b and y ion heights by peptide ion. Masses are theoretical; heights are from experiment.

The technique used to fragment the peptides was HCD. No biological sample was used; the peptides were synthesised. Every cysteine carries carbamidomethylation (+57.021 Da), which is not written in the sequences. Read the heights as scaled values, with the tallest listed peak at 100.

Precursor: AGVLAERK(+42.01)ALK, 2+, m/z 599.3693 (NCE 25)
'147.113': 45 y1
'228.134': 21 b3
'260.197': 11 y2
'434.256': 10 b8²⁺
'469.775': 28 b9²⁺
'485.806': 33 y8²⁺
'526.317': 6 b10²⁺
'563.851': 8 y10²⁺
'657.441': 23 y5
'786.483': 10 y6
'857.520': 31 y7
'938.542': 50 b9
'970.604': 21 y8
'1051.626': 100 b10

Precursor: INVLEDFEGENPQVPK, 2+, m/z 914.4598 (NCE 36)
'147.113': 9 y1
'228.134': 100 b2
'244.166': 44 y2
'327.203': 42 b3
'343.234': 7 y3
'440.287': 1 b4
'568.345': 22 y5
'682.388': 4 y6
'684.356': 2 b6
'811.431': 2 y7
'868.452': 7 y8
'997.495': 4 y9
'1144.563': 3 y10
'1259.590': 3 y11
'1260.574': 3 b11
'1388.633': 3 y12

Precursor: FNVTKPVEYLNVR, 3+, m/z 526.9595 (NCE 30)
'175.119': 9 y1
'262.119': 45 b2
'274.187': 5 y2
'332.692': 1 y5²⁺
'361.187': 2 b3
'388.230': 33 y3
'495.274': 29 y8²⁺
'501.314': 30 y4
'559.322': 24 y9²⁺
'609.846': 13 y10²⁺
'659.380': 21 y11²⁺
'664.378': 34 y5
'716.401': 29 y12²⁺
'793.420': 22 y6
'892.489': 7 y7
'915.493': 4 b8
'989.541': 100 y8
'1117.636': 5 y9
'1218.684': 3 y10

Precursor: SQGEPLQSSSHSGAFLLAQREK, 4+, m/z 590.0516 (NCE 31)
'147.113': 4 y1
'216.098': 39 b2
'273.119': 9 b3
'316.180': 2 y5²⁺
'372.722': 5 y6²⁺
'402.162': 6 b4
'429.264': 3 y7²⁺
'432.257': 2 y3
'502.798': 2 y8²⁺
'539.950': 4 y15³⁺
'560.315': 6 y4
'566.827': 2 y10²⁺
'582.636': 5 y16³⁺
'610.343': 5 y11²⁺
'612.299': 2 b6
'620.331': 7 y17³⁺
'631.352': 15 y5
'652.681': 100 y18³⁺
'678.873': 6 y12²⁺
'695.696': 1 y19³⁺
'714.703': 9 y20³⁺
'722.389': 7 y13²⁺
'744.436': 11 y6
'765.905': 10 y14²⁺
'809.421': 33 y15²⁺
'857.520': 3 y7
'873.450': 28 y16²⁺
'929.992': 9 y17²⁺
'978.518': 14 y18²⁺
'1004.589': 2 y8
'1219.679': 2 y11

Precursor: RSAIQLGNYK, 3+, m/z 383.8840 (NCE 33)
'147.113': 23 y1
'244.140': 8 b2
'310.176': 29 y2
'315.178': 100 b3
'424.219': 5 y3
'428.262': 65 b4
'481.241': 40 y4
'556.320': 25 b5
'594.325': 27 y5
'722.383': 2 y6

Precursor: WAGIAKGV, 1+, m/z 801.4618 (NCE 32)
'258.124': 39 b2
'303.203': 59 y3
'315.145': 100 b3
'374.240': 47 y4
'428.229': 26 b4
'487.324': 4 y5
'499.266': 26 b5
'544.345': 18 y6
'615.382': 8 y7
'627.361': 12 b6
'684.383': 20 b7

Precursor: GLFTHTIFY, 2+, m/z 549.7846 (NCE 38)
'171.113': 12 b2
'182.081': 100 y1
'318.181': 5 b3
'329.150': 39 y2
'419.229': 4 b4
'556.288': 10 b5
'657.336': 25 b6
'680.340': 2 y5
'770.420': 8 b7
'917.488': 2 b8

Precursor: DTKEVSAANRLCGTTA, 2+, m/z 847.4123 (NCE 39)
'191.103': 12 y2
'217.082': 10 b2
'345.177': 14 b3
'474.219': 61 b4
'482.237': 2 y9²⁺
'509.202': 4 y5
'573.288': 9 b5
'622.286': 3 y6
'660.320': 2 b6
'739.375': 1 y14²⁺
'778.388': 6 y7
'802.394': 3 b8
'892.431': 14 y8
'963.468': 30 y9
'1034.505': 33 y10
'1121.537': 100 y11
'1220.605': 51 y12
'1349.648': 29 y13

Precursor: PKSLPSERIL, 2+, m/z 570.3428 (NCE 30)
'132.102': 4 y1
'226.155': 49 b2
'313.187': 16 b3
'357.711': 2 y6²⁺
'401.287': 3 y3
'414.253': 1 y7²⁺
'426.271': 21 b4
'448.253': 2 b8²⁺
'504.795': 4 b9²⁺
'521.816': 30 y9²⁺
'530.330': 1 y4
'617.362': 4 y5
'714.414': 100 y6
'827.499': 18 y7
'914.531': 94 y8
'1042.625': 7 y9

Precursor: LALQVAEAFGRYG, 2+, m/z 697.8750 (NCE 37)
'185.128': 58 b2
'239.103': 6 y2
'298.213': 15 b3
'426.271': 9 b4
'452.225': 18 y4
'525.340': 3 b5
'599.294': 20 y5
'670.331': 46 y6
'799.373': 36 y7
'870.410': 100 y8
'969.479': 66 y9
'1097.537': 28 y10
'1210.621': 11 y11
'1281.659': 4 y12

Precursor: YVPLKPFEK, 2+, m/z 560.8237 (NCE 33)
'147.113': 14 y1
'263.139': 12 b2
'276.155': 7 y2
'381.231': 1 y6²⁺
'423.224': 6 y3
'429.758': 100 y7²⁺
'479.292': 3 y8²⁺
'520.277': 77 y4
'648.372': 32 y5
'761.456': 18 y6
'858.508': 65 y7
'974.535': 3 b8

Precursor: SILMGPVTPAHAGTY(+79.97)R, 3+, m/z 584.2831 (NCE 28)
'175.119': 3 y1
'201.123': 44 b2
'314.207': 31 b3
'392.661': 4 y6²⁺
'428.179': 2 y7²⁺
'476.705': 20 y8²⁺
'527.229': 36 y9²⁺
'576.218': 8 y4
'576.763': 4 y10²⁺
'625.290': 41 y11²⁺
'647.255': 10 y5
'653.801': 100 y12²⁺
'719.321': 43 y13²⁺
'775.863': 33 y14²⁺
'784.314': 6 y6
'952.404': 55 y8
'1053.451': 12 y9
'1152.520': 2 y10
'1249.573': 1 y11
'1306.594': 2 y12